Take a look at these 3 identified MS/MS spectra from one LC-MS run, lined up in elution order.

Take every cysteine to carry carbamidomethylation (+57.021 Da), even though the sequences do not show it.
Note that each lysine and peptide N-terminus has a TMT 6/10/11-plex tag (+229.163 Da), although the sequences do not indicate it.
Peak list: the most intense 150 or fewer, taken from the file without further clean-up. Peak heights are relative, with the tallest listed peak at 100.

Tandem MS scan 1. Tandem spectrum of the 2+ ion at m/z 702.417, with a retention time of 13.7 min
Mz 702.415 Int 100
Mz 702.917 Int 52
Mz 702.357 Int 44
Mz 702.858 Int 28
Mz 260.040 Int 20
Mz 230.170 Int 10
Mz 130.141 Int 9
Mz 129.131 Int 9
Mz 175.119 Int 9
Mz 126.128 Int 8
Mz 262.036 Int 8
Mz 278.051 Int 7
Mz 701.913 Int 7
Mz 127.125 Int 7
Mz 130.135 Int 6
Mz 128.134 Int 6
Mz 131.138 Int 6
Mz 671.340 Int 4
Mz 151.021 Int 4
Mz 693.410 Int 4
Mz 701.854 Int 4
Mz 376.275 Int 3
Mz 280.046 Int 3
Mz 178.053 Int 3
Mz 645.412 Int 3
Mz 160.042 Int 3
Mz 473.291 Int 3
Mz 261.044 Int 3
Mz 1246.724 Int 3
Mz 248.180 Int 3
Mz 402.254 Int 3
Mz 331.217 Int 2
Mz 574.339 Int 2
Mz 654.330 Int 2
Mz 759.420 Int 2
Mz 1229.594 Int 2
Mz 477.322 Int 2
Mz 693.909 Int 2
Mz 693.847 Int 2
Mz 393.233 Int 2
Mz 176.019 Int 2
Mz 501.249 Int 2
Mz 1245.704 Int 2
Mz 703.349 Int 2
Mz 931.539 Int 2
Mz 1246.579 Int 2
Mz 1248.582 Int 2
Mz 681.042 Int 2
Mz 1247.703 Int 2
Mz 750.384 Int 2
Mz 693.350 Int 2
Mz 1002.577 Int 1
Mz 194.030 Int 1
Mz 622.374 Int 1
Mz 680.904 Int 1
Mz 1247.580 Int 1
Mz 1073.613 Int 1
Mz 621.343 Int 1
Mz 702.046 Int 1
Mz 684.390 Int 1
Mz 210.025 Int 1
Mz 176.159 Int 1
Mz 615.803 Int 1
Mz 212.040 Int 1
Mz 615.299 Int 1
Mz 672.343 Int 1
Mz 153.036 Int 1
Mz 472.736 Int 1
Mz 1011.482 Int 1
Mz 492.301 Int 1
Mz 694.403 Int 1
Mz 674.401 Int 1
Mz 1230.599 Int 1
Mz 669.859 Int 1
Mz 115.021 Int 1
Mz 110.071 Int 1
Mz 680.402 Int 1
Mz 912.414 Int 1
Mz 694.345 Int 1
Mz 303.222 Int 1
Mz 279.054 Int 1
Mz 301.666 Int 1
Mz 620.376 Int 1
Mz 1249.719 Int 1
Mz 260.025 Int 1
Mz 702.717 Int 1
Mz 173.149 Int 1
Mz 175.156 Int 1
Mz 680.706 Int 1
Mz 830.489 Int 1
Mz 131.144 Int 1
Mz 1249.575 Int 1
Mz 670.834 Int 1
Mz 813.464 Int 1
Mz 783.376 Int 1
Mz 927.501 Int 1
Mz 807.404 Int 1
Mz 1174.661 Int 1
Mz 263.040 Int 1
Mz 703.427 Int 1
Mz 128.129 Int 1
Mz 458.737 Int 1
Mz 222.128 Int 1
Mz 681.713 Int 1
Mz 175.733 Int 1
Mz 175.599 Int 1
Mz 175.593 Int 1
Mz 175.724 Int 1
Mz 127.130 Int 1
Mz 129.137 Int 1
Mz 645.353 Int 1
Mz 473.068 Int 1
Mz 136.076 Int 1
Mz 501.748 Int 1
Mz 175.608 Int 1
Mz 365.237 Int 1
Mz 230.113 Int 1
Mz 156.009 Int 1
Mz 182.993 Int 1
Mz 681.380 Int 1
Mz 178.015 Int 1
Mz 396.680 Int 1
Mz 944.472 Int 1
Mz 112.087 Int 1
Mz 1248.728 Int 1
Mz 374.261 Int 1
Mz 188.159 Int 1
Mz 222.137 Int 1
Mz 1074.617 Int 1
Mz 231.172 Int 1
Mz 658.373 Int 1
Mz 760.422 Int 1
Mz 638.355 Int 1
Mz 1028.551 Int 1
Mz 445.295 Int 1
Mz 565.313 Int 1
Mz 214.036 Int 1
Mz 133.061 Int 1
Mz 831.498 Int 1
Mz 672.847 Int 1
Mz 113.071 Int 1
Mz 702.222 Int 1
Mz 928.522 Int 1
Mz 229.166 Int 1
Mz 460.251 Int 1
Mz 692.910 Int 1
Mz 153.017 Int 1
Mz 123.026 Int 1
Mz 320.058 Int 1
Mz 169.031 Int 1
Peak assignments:
| m/z | ion |
|---|---|
| 376.275 | y1 |
| 477.322 | y2 |
| 645.412 | y4 |
| 830.489 | y6 |
| 931.539 | y7 |
| 1002.577 | y8 |
| 1073.613 | y9 |
| 331.217 | b1 |
| 402.254 | b2 |
| 473.291 | b3 |
| 574.339 | b4 |
| 759.420 | b6 |
| 927.501 | b8 |
| 1028.551 | b9 |
| 813.464 | y6-NH3 |
| 684.390 | b5-H2O |
| 303.222 | a1 |
| 374.261 | a2 |
| 445.295 | a3 |
| 693.410 | p-H2O^2 |
| 702.415 | p^2 |
| 230.170 | whole tag |
| 126.128 | tag reporter |
| 127.125 | tag reporter |
| 127.130 | tag reporter |
| 128.129 | tag reporter |
| 128.134 | tag reporter |
| 129.131 | tag reporter |
| 129.137 | tag reporter |
| 130.135 | tag reporter |
| 130.141 | tag reporter |
| 131.138 | tag reporter |
| 131.144 | tag reporter |
| 231.172 | whole tag isotope |
| 693.909 | p-H2O^2 isotope |
| 702.917 | p^2 isotope |
| 760.422 | b6 isotope |
| 831.498 | y6 isotope |
| 1074.617 | y9 isotope |
What it could be:
  TAATQGPATK [very high, 99%]
Elemental formula: C55[13C]8H108N14[15N]2O19; Backbone bonds with an ion: 7 of 9; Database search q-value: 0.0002; Source protein: Lipoprotein (E8L03_02075, A0ABX6NB20)
Further peaks fit a co-eluting peptide: YVEEGHGIDR, charge 2, m/z 702.36; its peaks: y1 175.119, y4 460.251, b2 492.301, b3 621.343, y6 654.330, b4 750.384, y7 783.376, b5 807.404, y8 912.414, b6 944.472, y9 1011.482, b9 1229.594

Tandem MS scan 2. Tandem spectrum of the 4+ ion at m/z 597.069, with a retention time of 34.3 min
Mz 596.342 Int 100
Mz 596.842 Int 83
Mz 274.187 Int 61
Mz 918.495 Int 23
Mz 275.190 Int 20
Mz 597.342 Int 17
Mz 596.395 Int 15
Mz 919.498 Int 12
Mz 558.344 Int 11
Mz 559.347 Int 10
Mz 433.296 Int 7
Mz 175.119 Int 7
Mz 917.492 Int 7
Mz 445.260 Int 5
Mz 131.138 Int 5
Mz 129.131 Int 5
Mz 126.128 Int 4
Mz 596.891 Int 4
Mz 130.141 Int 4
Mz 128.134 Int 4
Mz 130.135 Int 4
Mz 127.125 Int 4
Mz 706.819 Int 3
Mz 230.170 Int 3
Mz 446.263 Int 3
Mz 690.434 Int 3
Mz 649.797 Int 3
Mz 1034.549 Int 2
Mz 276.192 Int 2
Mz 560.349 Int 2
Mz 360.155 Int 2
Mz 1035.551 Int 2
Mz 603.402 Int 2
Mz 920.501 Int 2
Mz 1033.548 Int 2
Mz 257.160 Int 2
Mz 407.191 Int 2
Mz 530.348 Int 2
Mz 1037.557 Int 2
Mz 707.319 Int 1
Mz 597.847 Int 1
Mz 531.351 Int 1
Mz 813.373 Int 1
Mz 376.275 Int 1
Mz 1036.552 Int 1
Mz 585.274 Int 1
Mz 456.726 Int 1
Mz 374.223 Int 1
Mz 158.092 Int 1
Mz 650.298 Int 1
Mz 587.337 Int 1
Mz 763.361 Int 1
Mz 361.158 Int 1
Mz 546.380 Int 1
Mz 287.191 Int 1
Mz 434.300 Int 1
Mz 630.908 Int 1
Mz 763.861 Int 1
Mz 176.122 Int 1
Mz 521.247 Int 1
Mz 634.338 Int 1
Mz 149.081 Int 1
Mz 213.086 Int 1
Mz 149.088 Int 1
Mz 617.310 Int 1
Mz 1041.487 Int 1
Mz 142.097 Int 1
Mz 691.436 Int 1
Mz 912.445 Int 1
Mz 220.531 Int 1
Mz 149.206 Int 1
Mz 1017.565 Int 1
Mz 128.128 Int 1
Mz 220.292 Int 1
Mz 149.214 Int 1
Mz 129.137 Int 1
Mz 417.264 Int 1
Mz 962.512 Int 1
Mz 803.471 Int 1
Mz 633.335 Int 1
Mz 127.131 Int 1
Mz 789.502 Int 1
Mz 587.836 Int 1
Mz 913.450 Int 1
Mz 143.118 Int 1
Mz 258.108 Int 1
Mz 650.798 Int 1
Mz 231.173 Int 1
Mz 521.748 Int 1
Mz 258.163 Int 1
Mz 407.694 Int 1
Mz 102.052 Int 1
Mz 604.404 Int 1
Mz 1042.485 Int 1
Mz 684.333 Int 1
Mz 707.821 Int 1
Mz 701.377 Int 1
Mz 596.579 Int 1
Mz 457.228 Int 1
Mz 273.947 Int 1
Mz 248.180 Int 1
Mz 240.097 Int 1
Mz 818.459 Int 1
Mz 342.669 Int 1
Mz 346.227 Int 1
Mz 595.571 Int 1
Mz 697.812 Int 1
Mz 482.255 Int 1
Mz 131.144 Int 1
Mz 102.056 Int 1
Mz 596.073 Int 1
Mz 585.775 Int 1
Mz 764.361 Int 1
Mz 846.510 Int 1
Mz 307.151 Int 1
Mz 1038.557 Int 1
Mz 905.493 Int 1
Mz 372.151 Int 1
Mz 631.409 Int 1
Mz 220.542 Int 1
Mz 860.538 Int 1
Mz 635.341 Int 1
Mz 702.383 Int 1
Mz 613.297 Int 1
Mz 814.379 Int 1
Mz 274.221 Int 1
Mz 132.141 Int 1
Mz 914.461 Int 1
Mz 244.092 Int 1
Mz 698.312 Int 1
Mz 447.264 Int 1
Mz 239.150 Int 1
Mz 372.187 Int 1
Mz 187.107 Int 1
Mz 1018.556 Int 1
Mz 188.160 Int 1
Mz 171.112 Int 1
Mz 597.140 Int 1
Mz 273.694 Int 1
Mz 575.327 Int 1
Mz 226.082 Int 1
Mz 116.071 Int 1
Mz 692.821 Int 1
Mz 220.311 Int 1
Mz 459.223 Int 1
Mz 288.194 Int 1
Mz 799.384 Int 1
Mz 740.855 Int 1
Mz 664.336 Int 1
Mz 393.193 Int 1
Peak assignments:
| m/z | ion |
|---|---|
| 376.275 | y1 |
| 433.296 | y2 |
| 546.380 | y3 |
| 273.694 | y3^2 |
| 603.402 | y4 |
| 690.434 | y5 |
| 789.502 | y6 |
| 860.538 | y7 |
| 482.255 | b2 |
| 613.297 | b3 |
| 307.151 | b3^2 |
| 684.333 | b4 |
| 342.669 | b4^2 |
| 813.373 | b5 |
| 407.191 | b5^2 |
| 912.445 | b6 |
| 456.726 | b6^2 |
| 1041.487 | b7 |
| 521.247 | b7^2 |
| 585.274 | b8^2 |
| 649.797 | b9^2 |
| 706.819 | b10^2 |
| 763.361 | b11^2 |
| 697.812 | b10-H2O^2 |
| 102.056 | immonium E |
| 230.170 | whole tag |
| 126.128 | tag reporter |
| 127.125 | tag reporter |
| 127.131 | tag reporter |
| 128.128 | tag reporter |
| 128.134 | tag reporter |
| 129.131 | tag reporter |
| 129.137 | tag reporter |
| 130.135 | tag reporter |
| 130.141 | tag reporter |
| 131.138 | tag reporter |
| 131.144 | tag reporter |
| 132.141 | tag reporter isotope |
| 231.173 | whole tag isotope |
| 407.694 | b5^2 isotope |
| 434.300 | y2 isotope |
| 457.228 | b6^2 isotope |
| 521.748 | b7^2 isotope |
| 585.775 | b8^2 isotope |
| 604.404 | y4 isotope |
| 650.298 | b9^2 isotope |
| 650.798 | b9^2 2nd isotope |
| 691.436 | y5 isotope |
| 698.312 | b10-H2O^2 isotope |
| 707.319 | b10^2 isotope |
| 707.821 | b10^2 2nd isotope |
| 763.861 | b11^2 isotope |
| 764.361 | b11^2 2nd isotope |
| 814.379 | b5 isotope |
| 913.450 | b6 isotope |
| 914.461 | b6 2nd isotope |
| 1042.485 | b7 isotope |
What it could be:
  HDMAEVEQENIAVSGLGK [very high, 99%]
Elemental formula: C96[13C]8H171N25[15N]2O34S; Backbone bonds with an ion: 16 of 17; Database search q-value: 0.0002; Source protein: Phosphoenolpyruvate synthase (DQK91_06945, A0A6P1ZK04)

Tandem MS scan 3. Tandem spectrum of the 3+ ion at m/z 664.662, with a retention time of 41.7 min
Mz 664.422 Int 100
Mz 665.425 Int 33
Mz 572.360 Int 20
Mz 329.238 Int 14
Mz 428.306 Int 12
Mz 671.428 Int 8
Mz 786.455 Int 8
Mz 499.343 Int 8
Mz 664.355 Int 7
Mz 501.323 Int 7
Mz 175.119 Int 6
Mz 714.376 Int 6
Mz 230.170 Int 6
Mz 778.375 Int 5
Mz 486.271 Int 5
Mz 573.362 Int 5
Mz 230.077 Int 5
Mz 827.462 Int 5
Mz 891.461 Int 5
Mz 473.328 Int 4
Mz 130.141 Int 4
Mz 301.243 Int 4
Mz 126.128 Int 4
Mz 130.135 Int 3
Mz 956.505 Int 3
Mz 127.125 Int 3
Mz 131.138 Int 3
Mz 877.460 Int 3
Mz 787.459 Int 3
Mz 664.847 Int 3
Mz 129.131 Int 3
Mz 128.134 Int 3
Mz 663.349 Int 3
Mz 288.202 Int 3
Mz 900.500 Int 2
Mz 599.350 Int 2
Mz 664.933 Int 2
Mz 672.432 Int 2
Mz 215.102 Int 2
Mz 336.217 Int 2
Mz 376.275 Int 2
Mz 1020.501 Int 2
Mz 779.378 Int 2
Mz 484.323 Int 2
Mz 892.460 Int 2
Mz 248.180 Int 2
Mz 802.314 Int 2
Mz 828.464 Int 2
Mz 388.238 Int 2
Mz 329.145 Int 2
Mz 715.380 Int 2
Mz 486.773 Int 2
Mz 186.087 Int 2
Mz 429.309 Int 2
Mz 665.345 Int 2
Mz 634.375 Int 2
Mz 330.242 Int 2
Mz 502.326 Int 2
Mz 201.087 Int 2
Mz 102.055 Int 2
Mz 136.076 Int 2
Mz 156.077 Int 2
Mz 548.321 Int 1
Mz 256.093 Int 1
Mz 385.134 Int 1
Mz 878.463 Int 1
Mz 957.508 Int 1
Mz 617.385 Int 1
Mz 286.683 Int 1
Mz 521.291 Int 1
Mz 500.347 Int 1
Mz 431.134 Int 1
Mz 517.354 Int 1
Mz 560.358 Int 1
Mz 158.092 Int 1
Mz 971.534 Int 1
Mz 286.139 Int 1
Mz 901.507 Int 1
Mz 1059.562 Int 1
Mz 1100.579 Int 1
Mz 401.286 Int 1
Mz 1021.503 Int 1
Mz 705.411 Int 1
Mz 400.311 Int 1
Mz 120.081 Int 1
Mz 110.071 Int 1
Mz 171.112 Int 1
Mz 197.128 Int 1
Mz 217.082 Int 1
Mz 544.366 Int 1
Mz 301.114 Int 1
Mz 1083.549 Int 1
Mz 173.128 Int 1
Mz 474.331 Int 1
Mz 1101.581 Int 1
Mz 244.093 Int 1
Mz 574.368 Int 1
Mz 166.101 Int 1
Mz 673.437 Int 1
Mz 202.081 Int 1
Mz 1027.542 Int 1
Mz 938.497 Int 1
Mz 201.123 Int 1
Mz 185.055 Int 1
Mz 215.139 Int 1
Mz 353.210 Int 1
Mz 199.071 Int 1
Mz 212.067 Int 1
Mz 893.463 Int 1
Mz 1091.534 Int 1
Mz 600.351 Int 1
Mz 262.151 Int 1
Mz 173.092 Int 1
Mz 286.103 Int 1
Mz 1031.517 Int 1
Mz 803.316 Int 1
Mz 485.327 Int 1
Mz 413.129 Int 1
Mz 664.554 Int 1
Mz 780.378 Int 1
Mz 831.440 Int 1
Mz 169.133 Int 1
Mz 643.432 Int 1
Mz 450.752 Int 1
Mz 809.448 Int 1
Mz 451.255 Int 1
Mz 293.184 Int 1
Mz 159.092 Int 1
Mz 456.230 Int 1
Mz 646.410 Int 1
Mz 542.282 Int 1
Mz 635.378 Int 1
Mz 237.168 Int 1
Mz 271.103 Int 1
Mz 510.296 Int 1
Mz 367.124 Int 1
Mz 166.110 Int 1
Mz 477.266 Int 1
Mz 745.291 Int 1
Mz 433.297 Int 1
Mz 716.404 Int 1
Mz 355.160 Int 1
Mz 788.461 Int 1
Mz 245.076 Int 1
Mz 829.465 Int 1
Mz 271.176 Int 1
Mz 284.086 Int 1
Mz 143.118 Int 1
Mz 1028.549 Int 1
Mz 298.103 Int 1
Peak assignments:
| m/z | ion |
|---|---|
| 156.077 | y1 |
| 271.103 | y2 |
| 431.134 | y3 |
| 745.291 | y6 |
| 802.314 | y7 |
| 521.291 | b2 |
| 634.375 | b3 |
| 705.411 | b4 |
| 877.460 | b6 |
| 1059.562 | b8-H2O |
| 110.071 | immonium H |
| 136.076 | immonium Y |
| 230.170 | whole tag |
| 126.128 | tag reporter |
| 127.125 | tag reporter |
| 128.134 | tag reporter |
| 129.131 | tag reporter |
| 130.135 | tag reporter |
| 130.141 | tag reporter |
| 131.138 | tag reporter |
| 635.378 | b3 isotope |
| 803.316 | y7 isotope |
| 878.463 | b6 isotope |
What it could be:
  QYLAGDLSLGSNICDH [high, 90%]
Elemental formula: C82[13C]4H135N22[15N]O29S; Backbone bonds with an ion: 9 of 15; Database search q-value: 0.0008; Source protein: Iron-sulfur cluster carrier protein (DQK91_17290, A0A6P1ZEL3)
Further peaks fit a co-eluting peptide: GTIAVDNAELDDM[+15.9949]ILR, charge 3, m/z 664.35; its peaks: y1 175.119, y2 288.202, b2 388.238, y3 401.286, b3 501.323, y4 548.321, b4 572.360, y5 663.349, b5 671.428, y6 778.375, b6 786.455, y7 891.461, b7 900.500, b8 971.534, y8 1020.501, y9 1091.534, b9 1100.579

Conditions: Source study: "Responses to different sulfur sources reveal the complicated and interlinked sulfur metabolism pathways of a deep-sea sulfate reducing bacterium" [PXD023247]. Sample: Oceanidesulfovibrio marinus. Sample conditions: run type: fraction series; strain: CS1; material: cells. For digestion, trypsin was used. Instrument = Q Exactive Plus; fragmentation = HCD.